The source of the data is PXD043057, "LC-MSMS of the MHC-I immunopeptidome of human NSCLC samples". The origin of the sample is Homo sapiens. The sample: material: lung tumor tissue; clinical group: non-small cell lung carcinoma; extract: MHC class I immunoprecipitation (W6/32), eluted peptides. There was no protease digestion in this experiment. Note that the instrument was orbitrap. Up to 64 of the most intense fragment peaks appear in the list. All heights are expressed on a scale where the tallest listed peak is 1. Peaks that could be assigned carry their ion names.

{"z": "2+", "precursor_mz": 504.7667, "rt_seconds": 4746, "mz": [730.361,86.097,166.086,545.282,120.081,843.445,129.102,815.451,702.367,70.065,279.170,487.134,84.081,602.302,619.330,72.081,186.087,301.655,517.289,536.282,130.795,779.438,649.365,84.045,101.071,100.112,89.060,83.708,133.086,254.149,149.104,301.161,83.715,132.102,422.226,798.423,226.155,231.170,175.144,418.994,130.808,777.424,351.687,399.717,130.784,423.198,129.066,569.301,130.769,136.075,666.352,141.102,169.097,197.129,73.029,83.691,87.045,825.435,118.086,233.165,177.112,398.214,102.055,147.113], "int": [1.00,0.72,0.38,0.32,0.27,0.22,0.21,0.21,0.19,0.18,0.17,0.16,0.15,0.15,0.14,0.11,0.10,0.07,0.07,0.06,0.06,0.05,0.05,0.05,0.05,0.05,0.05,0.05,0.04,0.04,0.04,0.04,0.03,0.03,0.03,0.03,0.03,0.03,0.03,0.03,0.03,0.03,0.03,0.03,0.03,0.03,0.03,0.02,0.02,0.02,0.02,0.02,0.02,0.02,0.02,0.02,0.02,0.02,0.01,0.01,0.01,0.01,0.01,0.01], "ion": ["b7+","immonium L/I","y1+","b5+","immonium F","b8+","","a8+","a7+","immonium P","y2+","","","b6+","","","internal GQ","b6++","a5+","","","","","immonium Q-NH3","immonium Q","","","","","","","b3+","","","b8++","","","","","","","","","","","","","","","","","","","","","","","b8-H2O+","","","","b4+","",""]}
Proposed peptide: RSGPFGQIF [uncertain] / RSGPFGQLF [uncertain]
These differ only by I and L, which have the same mass.